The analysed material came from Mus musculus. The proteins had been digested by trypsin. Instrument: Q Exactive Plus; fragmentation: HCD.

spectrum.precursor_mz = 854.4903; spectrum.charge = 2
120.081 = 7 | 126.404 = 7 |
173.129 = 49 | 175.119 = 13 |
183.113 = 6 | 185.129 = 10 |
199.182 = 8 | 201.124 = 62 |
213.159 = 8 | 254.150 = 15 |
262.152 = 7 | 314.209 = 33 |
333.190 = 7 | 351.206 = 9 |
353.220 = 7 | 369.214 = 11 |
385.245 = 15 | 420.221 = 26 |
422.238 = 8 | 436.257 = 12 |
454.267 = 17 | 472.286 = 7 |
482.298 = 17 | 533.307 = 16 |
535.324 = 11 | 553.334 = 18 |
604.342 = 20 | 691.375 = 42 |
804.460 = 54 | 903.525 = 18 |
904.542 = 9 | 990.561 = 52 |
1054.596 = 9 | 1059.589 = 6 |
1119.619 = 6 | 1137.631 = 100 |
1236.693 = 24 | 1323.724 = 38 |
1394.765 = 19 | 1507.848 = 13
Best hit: TVLASVFSVLSAISASR, 0.99
Modifications: none; Molecular formula: C76H130N20O24; Calculated mass: 1706.9567 Da; Bonds covered: 15 of 16; From protein: Protein SAAL1 (Saal1, Q9D2C2); Location: 321-337; Residues the ladder does not order: T1-V2
Peak assignments:
- immonium F, 120.081
- a2, 173.129
- y1, 175.119
- b2-H2O, 183.113
- internal LA, 185.129
- b2, 201.124
- internal VL, 213.159
- y2, 262.152
- b3, 314.209
- y3, 333.190
- b4, 385.245
- y4, 420.221
- b5-H2O, 454.267
- y5, 533.307
- b6-H2O, 553.334
- y6, 604.342
- y7, 691.375
- y8, 804.460
- y9, 903.525
- y10, 990.561
- y11-H2O, 1119.619
- y11, 1137.631
- y12, 1236.693
- y13, 1323.724
- y14, 1394.765
- y15, 1507.848